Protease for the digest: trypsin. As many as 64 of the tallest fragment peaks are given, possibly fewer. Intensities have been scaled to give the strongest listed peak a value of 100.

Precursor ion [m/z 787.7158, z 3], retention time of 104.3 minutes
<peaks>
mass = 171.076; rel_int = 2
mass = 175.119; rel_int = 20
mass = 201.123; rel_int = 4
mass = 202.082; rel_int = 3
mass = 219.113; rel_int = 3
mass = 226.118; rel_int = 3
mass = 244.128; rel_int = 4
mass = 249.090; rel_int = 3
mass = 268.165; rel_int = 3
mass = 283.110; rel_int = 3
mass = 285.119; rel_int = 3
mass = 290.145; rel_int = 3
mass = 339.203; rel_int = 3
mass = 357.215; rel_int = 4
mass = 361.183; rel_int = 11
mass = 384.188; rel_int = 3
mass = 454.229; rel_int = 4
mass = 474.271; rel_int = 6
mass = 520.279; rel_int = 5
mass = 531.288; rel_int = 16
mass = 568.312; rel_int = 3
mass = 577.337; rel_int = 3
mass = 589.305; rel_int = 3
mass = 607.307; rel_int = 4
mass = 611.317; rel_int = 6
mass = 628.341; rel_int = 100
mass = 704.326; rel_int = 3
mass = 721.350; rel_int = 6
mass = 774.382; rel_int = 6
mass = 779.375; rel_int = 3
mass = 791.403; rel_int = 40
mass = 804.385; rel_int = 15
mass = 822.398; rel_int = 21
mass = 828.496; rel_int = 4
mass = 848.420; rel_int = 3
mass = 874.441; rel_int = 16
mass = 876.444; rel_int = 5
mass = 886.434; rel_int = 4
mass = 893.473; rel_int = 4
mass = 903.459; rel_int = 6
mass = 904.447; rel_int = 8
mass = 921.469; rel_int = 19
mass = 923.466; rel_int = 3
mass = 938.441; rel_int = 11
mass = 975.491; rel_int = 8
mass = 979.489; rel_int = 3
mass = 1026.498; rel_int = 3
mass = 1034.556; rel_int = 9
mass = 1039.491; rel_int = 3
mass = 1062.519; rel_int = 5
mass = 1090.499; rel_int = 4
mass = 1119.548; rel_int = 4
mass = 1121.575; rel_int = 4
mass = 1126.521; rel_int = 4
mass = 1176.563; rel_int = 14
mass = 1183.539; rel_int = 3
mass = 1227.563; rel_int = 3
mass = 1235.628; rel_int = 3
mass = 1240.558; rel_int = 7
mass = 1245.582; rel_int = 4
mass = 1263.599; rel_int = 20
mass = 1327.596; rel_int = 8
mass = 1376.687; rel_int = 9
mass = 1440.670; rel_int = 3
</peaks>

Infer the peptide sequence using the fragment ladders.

Taking the precursor at m/z 787.7158 with its charge of 3+, we get a neutral mass of 2360.126 Da.

y series, reading in from the C-terminus, initial value water plus a proton (19.018):
y1 175.119: +156.101 = R
y2 290.145: +115.026 = D
y3 361.183: +71.038 = A
y4 474.271: +113.088 = L/I
y5 531.288: +57.017 = G
y6 628.341: +97.053 = P
y7 791.403: +163.062 = Y
y8 938.441: +147.038 = M(+15.99)
y9 1039.491: +101.050 = T
y10 1126.521: +87.030 = S
y11 1183.539: +57.018 = G
y12 1240.558: +57.019 = G
y13 1327.596: +87.038 = S
y14 1440.670: +113.074 = L/I
Beyond the last y ion, up to the whole peptide (MH+): 920.46 = a gap (residues unknown)

Reading from the N-terminal end, the b series starts at a proton (1.007):
b2 244.128: +243.121 = a gap that may be D + K, or G + W, or R + S (this step gives no order)
b3 357.215: +113.087 = L/I
b4 520.279: +163.064 = Y
b5 607.307: +87.028 = S
b6 721.350: +114.043 = N
b7 822.398: +101.048 = T
b8 921.469: +99.071 = V
b9 1034.556: +113.087 = L/I
b10 1121.575: +87.019 = S
b 1235.628: +114.053 = maybe N, or G + G

Result: [243.121]LYSNTVLSGGSTM(ox)YPGLADR, incomplete where a mass is shown. Leu and Ile weigh the same, so both are written L.

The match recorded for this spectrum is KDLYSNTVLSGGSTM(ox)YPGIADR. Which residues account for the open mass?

243.121: KD, 243.122 by calculation
The peptide's calculated mass is 2360.132 Da.

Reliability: 99%
Peak identities: 175.119 y1 | 201.123 internal-TV | 202.082 internal-SN | 226.118 b2-H2O | 244.128 b2 | 249.090 internal-TM(ox) | 268.165 internal-PGI | 290.145 y2 | 339.203 b3-H2O | 357.215 b3 | 361.183 y3 | 454.229 internal-PGIAD | 474.271 y4 | 520.279 b4 | 531.288 y5 | 607.307 b5 | 611.317 y6-NH3 | 628.341 y6 | 704.326 b6-NH3 | 721.350 b6 | 774.382 y7-NH3 | 791.403 y7 | 804.385 b7-H2O | 822.398 b7 | 874.441 y8-CH4SO | 893.473 a8 | 903.459 b8-H2O | 904.447 b8-NH3 | 921.469 b8 | 938.441 y8 | 975.491 y9-CH4SO | 1034.556 b9 | 1039.491 y9 | 1062.519 y10-CH4SO | 1119.548 y11-CH4SO | 1121.575 b10 | 1126.521 y10 | 1176.563 y12-CH4SO | 1183.539 y11 | 1235.628 b12 | 1240.558 y12 | 1263.599 y13-CH4SO | 1327.596 y13 | 1376.687 y14-CH4SO | 1440.670 y14